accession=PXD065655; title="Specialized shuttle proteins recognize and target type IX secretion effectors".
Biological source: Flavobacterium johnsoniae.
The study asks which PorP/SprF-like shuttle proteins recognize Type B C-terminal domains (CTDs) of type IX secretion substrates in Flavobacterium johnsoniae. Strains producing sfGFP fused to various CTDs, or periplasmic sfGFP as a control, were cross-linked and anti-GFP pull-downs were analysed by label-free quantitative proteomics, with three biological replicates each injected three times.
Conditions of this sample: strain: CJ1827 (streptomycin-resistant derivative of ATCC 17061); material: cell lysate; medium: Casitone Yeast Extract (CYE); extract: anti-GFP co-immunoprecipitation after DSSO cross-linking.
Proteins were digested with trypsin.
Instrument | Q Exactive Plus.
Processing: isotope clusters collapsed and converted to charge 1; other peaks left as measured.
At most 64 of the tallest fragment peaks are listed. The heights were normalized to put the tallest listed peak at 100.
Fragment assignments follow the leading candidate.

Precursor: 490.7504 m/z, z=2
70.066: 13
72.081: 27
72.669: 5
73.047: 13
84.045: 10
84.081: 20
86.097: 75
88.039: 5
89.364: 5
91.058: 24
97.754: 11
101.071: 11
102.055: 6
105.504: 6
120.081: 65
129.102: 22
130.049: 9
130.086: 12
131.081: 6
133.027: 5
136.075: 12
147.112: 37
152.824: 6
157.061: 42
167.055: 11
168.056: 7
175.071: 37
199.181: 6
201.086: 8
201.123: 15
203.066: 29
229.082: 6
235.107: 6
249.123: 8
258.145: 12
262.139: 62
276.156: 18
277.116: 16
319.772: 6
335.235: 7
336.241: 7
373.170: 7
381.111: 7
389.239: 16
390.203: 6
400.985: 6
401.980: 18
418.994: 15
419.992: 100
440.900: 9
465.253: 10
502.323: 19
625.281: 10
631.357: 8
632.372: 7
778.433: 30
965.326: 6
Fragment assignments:
* 86.097 = Imm-L/I
* 120.081 = Imm-F
* 175.071 = a2
* 147.112 = y1
* 778.433 = y6
* 203.066 = b2
* 129.102 = y1-H2O
* 84.081 = Imm-K-NH3
* 502.323 = y4
* 276.156 = y2
* 389.239 = y3
* 130.086 = y1-NH3
* 258.145 = y2-H2O
* 84.045 = Imm-E-H2O
* 102.055 = Imm-E
* 390.203 = internal FEL
* 88.039 = Imm-D
Likeliest peptide: SDFELLEK
Match probability: 99%
Could also be: none close
Precursor error: +0.0 ppm
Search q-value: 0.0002
From protein: Periplasmic beta-glucosidase (SAMN05444388_101366, A0A1M5GDM2)
Location: 736-743
Taxon: Flavobacterium johnsoniae
Observed mass: 979.486 Da